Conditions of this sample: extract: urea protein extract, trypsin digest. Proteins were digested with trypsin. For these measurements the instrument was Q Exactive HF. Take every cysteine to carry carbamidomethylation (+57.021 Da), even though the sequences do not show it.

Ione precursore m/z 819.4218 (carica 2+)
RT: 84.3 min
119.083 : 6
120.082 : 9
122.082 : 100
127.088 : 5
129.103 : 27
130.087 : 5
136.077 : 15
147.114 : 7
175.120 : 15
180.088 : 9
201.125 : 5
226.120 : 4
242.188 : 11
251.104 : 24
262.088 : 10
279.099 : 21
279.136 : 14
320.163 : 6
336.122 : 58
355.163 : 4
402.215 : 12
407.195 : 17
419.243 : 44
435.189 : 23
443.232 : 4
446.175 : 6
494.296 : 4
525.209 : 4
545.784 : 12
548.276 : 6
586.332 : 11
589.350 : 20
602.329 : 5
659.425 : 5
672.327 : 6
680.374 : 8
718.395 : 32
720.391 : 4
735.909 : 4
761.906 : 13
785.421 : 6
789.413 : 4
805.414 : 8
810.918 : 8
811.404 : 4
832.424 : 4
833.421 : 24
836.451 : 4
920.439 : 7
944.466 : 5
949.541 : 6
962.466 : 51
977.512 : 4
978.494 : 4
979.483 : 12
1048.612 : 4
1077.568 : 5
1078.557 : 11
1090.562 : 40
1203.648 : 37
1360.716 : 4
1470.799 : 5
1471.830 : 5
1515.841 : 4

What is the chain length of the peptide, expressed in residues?
Residues: 14.

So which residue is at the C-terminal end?
Arginine (R)

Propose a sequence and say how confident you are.
DYGVLKEDEGIPFR, 0.99

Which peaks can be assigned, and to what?
120.08: F immonium
136.08: Y immonium
175.12: y1
242.19: int LK
251.10: a2
279.10: b2
320.16: int YGV
336.12: b3
402.22: y3-NH3
407.20: a4
419.24: y3
435.19: b4
545.78: y9 2+
548.28: b5
589.35: y5
602.33: y10 2+
680.37: y12 2+
718.40: y6
761.91: y13 2+
805.41: b7
833.42: y7
920.44: b8
962.47: y8
1090.56: y9
1203.65: y10

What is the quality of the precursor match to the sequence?
The error is +11.8 ppm relative to the theoretical m/z of 819.4121.

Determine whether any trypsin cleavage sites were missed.
Missed sites: 1, after K6.

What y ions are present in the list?
y1, y3, y5, y6, y7, y8, y9, y10, y12 and y13.